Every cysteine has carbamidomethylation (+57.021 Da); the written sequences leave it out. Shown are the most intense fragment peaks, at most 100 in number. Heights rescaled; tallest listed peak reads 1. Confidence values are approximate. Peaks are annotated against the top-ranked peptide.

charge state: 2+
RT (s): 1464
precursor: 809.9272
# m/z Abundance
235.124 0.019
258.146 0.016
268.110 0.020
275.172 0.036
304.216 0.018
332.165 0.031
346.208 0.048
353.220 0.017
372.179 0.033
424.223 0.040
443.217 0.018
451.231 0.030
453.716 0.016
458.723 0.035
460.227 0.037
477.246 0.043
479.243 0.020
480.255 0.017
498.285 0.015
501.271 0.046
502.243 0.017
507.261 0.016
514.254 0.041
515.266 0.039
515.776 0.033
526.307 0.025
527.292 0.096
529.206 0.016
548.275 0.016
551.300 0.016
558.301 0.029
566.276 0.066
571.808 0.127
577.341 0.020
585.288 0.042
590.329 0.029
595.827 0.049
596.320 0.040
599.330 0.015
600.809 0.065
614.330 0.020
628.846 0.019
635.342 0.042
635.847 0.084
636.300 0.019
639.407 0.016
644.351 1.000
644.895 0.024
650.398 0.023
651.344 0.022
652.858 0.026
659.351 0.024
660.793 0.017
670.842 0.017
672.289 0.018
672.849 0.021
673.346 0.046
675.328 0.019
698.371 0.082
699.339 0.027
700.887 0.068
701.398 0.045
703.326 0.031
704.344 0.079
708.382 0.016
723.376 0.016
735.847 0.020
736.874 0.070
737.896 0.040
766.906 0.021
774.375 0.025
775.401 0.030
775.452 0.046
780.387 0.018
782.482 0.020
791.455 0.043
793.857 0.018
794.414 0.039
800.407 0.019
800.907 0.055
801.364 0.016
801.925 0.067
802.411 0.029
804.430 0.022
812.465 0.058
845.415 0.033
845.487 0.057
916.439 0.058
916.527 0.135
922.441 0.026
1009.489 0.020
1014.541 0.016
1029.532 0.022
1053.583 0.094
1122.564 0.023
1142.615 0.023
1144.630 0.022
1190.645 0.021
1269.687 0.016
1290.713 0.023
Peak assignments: 275.172 [y_2 +QK], 346.208 [y_3 +A], 477.246 [y_4 +M], 590.329 [y_5 +L], 845.487 [y_8 +AAI], 916.527 [y_9 +A], 1053.583 [y_10 +H], 527.292 [y_10++], 1190.645 [y_11 +H], 595.827 [y_11++], 644.351 [y_12++ +P], 700.887 [y_13++ +I], 332.165 [b_3 +SMI], 566.276 [b_5 +PH], 703.326 [b_6 +H], 774.375 [b_7 +A], 845.415 [b_8 +A], 916.439 [b_9 +A], 458.723 [b_9++], 1029.532 [b_10 +I], 515.266 [b_10++], 1142.615 [b_11 +L], 571.808 [b_11++], 672.849 [b_13++ +MA], 736.874 [b_14++ +Q], 258.146 [y_2-NH3], 460.227 [y_4-NH3], 635.847 [y_12-NH3++], 548.275 [b_5-H2O], 372.179 [internal PHH], 479.243 [internal MIPH], 514.254 [internal PHHAA], 585.288 [internal PHHAAA]
Best hit: SMIPHHAAAILMAQK
Confidence: high
Other contenders: -
Intensity explained: 58%
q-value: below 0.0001
Residues the ladder does not order: S1-M2

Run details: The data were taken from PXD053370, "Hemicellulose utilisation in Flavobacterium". The specimen is from Flavobacterium sp. F52. Cleaved with trypsin. Instrument of acquisition: Orbitrap Fusion.